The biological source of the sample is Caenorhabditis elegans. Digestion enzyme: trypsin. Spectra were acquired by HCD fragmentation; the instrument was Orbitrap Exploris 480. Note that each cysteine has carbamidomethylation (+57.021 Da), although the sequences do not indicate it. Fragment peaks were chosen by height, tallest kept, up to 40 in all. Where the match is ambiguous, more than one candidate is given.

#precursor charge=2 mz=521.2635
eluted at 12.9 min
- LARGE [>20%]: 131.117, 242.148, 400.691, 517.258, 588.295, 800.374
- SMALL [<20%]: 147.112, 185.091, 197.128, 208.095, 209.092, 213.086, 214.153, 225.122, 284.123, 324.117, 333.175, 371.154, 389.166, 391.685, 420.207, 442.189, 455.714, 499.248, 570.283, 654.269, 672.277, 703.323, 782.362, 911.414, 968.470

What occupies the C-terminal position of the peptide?
K, that is, lysine.

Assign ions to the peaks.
[(147.112, "y(1)"), (333.175, "y(3)"), (420.207, "y(4)"), (517.258, "y(5)"), (588.295, "y(6)"), (703.323, "y(7)"), (800.374, "y(8)"), (400.691, "y(8) 2+"), (242.148, "b(2)"), (499.248, "y(5)-H2O"), (570.283, "y(6)-H2O"), (782.362, "y(8)-H2O"), (391.685, "y(8)-H2O 2+"), (911.414, "y(9)-NH3"), (455.714, "y(9)-H2O 2+"), (225.122, "b(2)-NH3"), (214.153, "a(2)"), (185.091, "internal-PS"), (213.086, "internal-PD"), (284.123, "internal-PDA"), (371.154, "internal-DAPS")]

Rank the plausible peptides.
{"LQPDAPSGEK": "very high, 99%"}